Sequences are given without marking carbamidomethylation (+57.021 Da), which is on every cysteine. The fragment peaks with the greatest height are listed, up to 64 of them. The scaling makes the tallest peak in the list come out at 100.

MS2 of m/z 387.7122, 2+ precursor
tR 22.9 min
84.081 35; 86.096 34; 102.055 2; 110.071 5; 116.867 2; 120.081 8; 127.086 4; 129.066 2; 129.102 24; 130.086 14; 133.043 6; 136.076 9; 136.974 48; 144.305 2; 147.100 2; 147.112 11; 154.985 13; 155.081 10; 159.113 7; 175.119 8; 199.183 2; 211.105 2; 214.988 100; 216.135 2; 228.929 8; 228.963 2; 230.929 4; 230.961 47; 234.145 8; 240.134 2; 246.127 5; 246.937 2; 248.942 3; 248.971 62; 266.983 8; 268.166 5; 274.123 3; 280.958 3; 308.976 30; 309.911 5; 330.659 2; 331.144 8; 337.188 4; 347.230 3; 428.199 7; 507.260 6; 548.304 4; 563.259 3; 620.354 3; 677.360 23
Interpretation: PGLCLSK [very strong]
Modifications: only the fixed ones
Theoretical neutral mass: 773.4106 Da
Explained intensity: 33%
Bond coverage: 6 of 6
Order taken from the database: none
Peaks accounted for: y1+ (147.112); y2+ (234.145); y3+ (347.230); y4+ (507.260); y5+ (620.354); y6+ (677.360); b2+ (155.081); b3+ (268.166); b4+ (428.199); y1-H2O+ (129.102); y1-NH3+ (130.086); y2-H2O+ (216.135); a2+ (127.086); GLC internal (331.144); immonium K-NH3 (84.081); immonium L/I (86.096); immonium C(cam) (133.043)

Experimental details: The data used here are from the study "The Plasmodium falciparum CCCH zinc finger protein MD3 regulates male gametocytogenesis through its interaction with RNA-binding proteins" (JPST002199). Sample conditions: organism: Plasmodium falciparum. The peptides come from proteins digested with trypsin. The spectra were recorded with HCD fragmentation.